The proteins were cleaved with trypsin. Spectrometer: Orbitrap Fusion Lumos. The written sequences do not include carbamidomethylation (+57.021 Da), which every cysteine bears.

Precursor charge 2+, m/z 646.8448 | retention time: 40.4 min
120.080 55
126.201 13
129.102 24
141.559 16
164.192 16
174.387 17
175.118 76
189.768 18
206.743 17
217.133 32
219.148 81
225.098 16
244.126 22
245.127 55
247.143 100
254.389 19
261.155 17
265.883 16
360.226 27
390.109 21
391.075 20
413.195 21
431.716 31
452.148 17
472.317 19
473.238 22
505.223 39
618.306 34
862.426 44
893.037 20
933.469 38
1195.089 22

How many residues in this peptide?
Peptide length = 11 residues.

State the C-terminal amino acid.
Lysine (K)

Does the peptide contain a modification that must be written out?
Modifications to report: none.

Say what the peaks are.
261.155 y2; 505.223 y4; 618.306 y5; 862.426 y7; 431.716 y7²⁺; 933.469 y8; 247.143 b2; 360.226 b3; 129.102 y1-H2O; 244.126 y2-NH3; 219.148 a2; 217.133 internal PF-CO; 245.127 internal PF; 473.238 internal PFID; 120.080 immonium F

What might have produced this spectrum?
FVLAPFIDENK
Estimated probability: 99%

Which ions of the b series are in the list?
b2 and b3.

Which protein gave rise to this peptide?
Exporter of the RND superfamily-like protein (Fjoh_0581, A5FME4), residues 128 to 138.